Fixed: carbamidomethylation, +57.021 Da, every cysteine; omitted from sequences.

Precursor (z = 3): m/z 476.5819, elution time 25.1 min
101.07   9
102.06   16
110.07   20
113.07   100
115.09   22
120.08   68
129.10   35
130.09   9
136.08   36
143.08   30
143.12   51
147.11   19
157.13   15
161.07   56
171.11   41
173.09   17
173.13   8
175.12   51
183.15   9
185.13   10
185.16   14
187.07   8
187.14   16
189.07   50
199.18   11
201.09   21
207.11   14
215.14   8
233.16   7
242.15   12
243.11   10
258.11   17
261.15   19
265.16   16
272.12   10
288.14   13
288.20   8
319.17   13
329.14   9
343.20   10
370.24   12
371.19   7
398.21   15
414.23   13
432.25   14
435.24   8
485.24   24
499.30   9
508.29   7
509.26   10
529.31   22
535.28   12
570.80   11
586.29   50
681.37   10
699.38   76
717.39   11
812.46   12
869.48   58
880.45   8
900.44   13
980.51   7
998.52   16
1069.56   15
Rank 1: GMVAAEGILTSHGGK
Probability correct: 99%
Other contenders: none
Modified residues: none; Chemical formula: C60H102N18O20S; Theoretical neutral mass: 1426.7238 Da; Precursor error: +0.0 ppm; Share of listed intensity explained: 45%; Precursor neutral mass: 1426.724 Da
Fragment assignments: Imm-E (102.06), Imm-H (110.07), y1-H2O (129.10), y1-NH3 (130.09), y1 (147.11), a2 (161.07), b2 (189.07), internal VAA (242.15), internal AEG (258.11), y3 (261.15), internal AAE (272.12), b3 (288.14), internal AAEG (329.14), internal VAAE (371.19), y4 (398.21), y9²⁺ (435.24), y5 (485.24), y11²⁺ (535.28), y12²⁺ (570.80), y6 (586.29), y7-H2O (681.37), y7 (699.38), y8 (812.46), y9 (869.48), y10-H2O (980.51), y10 (998.52), y11 (1069.56)

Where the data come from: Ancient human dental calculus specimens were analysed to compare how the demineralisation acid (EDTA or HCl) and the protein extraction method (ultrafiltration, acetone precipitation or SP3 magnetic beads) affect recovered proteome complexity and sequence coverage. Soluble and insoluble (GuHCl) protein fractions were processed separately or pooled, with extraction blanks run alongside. Sample conditions: organism: Homo sapiens; material: ancient dental calculus; protein fraction: insoluble (GuHCl). The protease here was trypsin.